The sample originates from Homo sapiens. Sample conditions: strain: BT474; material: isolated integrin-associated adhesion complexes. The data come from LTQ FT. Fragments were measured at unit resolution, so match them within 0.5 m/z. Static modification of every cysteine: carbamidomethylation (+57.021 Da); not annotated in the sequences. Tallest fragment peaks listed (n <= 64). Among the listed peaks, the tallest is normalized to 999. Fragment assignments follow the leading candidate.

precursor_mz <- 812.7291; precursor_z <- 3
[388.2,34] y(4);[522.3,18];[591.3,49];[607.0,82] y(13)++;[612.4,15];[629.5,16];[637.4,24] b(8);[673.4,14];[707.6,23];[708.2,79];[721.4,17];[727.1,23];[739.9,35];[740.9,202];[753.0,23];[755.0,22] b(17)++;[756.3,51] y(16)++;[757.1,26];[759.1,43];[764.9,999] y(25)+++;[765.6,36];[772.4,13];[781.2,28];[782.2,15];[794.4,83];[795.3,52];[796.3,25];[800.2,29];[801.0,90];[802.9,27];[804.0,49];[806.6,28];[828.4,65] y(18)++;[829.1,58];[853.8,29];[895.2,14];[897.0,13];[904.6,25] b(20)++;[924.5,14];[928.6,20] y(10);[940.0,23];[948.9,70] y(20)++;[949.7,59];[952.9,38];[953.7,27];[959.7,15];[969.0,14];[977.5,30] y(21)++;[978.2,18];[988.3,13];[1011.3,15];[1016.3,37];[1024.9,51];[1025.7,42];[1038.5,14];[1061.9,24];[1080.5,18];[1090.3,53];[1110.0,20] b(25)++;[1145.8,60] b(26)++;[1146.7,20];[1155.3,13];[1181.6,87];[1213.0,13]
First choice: GSP(ox)GPAGPK(ox)GSP(ox)GEAGRP(ox)GEAGLP(ox)GAK, probability 75%; else GSPGP(ox)AGPK(ox)GSP(ox)GEAGRP(ox)GEAGLP(ox)GAK, probability 20%
Source protein: Collagen alpha-1(I) chain (COL1A1, P02452); Protein positions: 512-538; Organism: Homo sapiens; Observed mass: 2435.165 Da